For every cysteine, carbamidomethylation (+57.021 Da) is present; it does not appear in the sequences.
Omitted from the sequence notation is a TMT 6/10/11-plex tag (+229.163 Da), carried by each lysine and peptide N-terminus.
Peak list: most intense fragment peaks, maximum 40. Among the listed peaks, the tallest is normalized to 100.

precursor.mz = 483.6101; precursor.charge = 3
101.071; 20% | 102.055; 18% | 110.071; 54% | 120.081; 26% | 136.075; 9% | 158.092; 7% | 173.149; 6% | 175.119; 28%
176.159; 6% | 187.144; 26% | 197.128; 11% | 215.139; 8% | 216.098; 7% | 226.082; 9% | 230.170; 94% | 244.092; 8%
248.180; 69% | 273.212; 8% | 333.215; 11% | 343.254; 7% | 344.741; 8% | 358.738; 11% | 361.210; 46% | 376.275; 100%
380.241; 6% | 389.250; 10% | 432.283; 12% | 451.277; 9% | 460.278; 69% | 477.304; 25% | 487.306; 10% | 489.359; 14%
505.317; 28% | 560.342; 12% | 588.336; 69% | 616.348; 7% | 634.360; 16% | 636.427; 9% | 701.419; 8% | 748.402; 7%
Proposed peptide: MVQLNEEK, probability 99%
Chemical formula: C57[13C]8H111N13[15N]2O19S | Calculated mass: 1447.8110 Da | Mass error: -1.8 ppm | Bonds covered: 7 of 7 | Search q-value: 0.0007 | Protein: Golgb1 protein (Golgb1, B2RWW2) | Location: 915-922 | Precursor neutral mass: 1447.808 Da
Annotation: 101.071 (Q immonium) | 102.055 (E immonium) | 216.098 (NE-CO internal) | 226.082 (NE-H2O internal) | 230.170 (whole tag) | 244.092 (NE internal) | 333.215 (a1) | 361.210 (b1) | 376.275 (y1) | 432.283 (a2) | 460.278 (b2) | 487.306 (y2-H2O) | 505.317 (y2) | 560.342 (a3) | 588.336 (b3) | 616.348 (y3-H2O) | 634.360 (y3) | 701.419 (b4) | 748.402 (y4)

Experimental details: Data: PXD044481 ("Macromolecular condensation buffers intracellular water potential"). The sample is from Mus musculus. Lysis in urea, Lys-C/trypsin digestion, TMT10plex labelling, pooled, basic pH reverse-phase fractionation into 18 fractions, nanoLC-MS/MS on Q Exactive Plus, data-dependent acquisition. Experimental condition: material: primary lung fibroblasts; tmt channels: control, hypoosmotic, hyperosmotic, low temperature, high temperature (duplicates) mixed in one run. The sample was digested using trypsin. Fragmentation mode: HCD.